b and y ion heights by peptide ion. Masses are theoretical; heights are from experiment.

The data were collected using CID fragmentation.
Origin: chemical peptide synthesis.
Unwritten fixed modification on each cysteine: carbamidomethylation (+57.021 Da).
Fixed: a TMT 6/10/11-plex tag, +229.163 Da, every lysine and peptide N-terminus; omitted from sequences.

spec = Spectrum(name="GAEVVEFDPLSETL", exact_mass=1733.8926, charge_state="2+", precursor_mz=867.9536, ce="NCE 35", mz=[358.2288, 362.1922, 449.2242, 487.2714, 586.3398, 659.3610, 685.4082, 774.3880, 814.4508, 921.4564, 961.5192, 1050.4990, 1076.5461, 1149.5674, 1248.6359, 1286.6830, 1373.7150, 1377.6783, 1502.7576], RelativeIntensity=[28, 14, 28, 85, 324, 380, 902, 620, 324, 169, 958, 676, 1000, 211, 56, 338, 113, 28, 99], assignment=["b2", "y3", "y4", "b3", "b4", "y6", "b5", "y7", "b6", "y8", "b7", "y9", "b8", "y10", "y11", "b10", "b11", "y12", "b12"])

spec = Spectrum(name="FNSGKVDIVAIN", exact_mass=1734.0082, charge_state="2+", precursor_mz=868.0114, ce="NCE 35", mz=[377.2386, 491.2816, 546.3343, 603.8478, 660.3898, 709.9240, 745.4426, 801.9846, 992.5930, 1091.6614, 1206.6884, 1319.7723, 1418.8408], RelativeIntensity=[10, 10, 30, 840, 190, 660, 990, 1000, 10, 10, 30, 20, 10], assignment=["b1", "b2", "b6^2", "b7^2", "b8^2", "b9^2", "b10^2", "b11^2", "b5", "b6", "b7", "b8", "b9"])

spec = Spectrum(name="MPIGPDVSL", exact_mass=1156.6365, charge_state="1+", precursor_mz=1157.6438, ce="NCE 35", mz=[361.2107, 458.2635, 530.2820, 571.3475, 587.3035, 628.3690, 700.3876, 797.4404, 840.4487, 939.5171, 1026.5492], RelativeIntensity=[90, 30, 40, 230, 80, 140, 10, 1000, 1000, 420, 250], assignment=["b1", "b2", "y5", "b3", "y6", "b4", "y7", "y8", "b6", "b7", "b8"])

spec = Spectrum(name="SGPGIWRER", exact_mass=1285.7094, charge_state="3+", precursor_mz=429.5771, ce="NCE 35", mz=[175.1190, 230.6350, 304.1616, 317.2022, 323.6746, 374.2237, 380.2166, 408.7274, 457.2538, 460.2627, 471.2765, 485.7645, 492.2849, 528.2979, 556.8062, 641.3820, 646.3420, 827.4613], RelativeIntensity=[290, 50, 50, 20, 50, 110, 30, 290, 30, 40, 20, 50, 160, 400, 1000, 160, 30, 20], assignment=["y1", "y3^2", "y2", "b1", "y4^2", "b2", "y5^2", "y6^2", "y7^2", "y3", "b3", "y8^2", "b7^2", "b4", "b8^2", "b5", "y4", "b6"])

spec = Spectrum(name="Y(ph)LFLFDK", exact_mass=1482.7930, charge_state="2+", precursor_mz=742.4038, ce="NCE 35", mz=[376.2757, 473.1999, 491.3027, 506.3075, 586.2839, 638.3711, 733.3524, 751.4551, 846.4364, 898.5236, 993.5048, 1011.6076, 1108.5317], RelativeIntensity=[840, 200, 170, 20, 160, 300, 370, 150, 310, 200, 180, 190, 1000], assignment=["y1", "b1", "y2", "y6^2", "b2", "y3", "b3", "y4", "b4", "y5", "b5", "y6", "b6"])

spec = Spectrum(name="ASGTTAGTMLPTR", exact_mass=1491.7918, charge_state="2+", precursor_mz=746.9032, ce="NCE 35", mz=[276.1666, 301.2073, 359.6995, 373.2194, 388.2393, 423.7287, 445.2608, 486.3035, 546.3085, 617.3439, 647.3562, 718.3933, 775.4147, 846.4502, 876.4624, 947.4979, 1007.5029, 1048.5455, 1105.5670, 1120.5870, 1192.5990, 1318.6874], RelativeIntensity=[20, 250, 50, 260, 210, 10, 130, 140, 160, 120, 180, 310, 360, 250, 240, 260, 480, 110, 320, 1000, 630, 160], assignment=["y2", "b1", "y6^2", "y3", "b2", "y8^2", "b3", "y4", "b4", "y5", "b5", "y6", "y7", "y8", "b8", "y9", "b9", "y10", "y11", "b10", "y12", "b12"])

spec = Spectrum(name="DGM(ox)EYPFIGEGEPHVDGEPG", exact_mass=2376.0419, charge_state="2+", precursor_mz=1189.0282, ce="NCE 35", mz=[345.1971, 402.2186, 549.2540, 678.2966, 710.3104, 807.3632, 841.3599, 902.9061, 938.4127, 952.4403, 993.4272, 1009.9538, 1016.9333, 1038.4645, 1085.4811, 1102.9858, 1122.4698, 1151.5122, 1198.5652, 1255.5867, 1292.5753, 1384.6293, 1441.6508, 1536.6965, 1570.6932, 1699.7599, 1804.8049], RelativeIntensity=[20, 10, 10, 60, 10, 190, 160, 250, 60, 190, 70, 350, 20, 70, 90, 1000, 10, 20, 100, 30, 30, 110, 20, 110, 400, 30, 10], assignment=["b1", "b2", "b3", "b4", "y7", "y8", "b5", "b14^2", "b6", "b15^2", "y10", "b16^2", "y19^2", "b17^2", "b7", "b18^2", "y11", "b19^2", "b8", "b9", "y13", "b10", "b11", "y15", "b12", "y16", "b14"])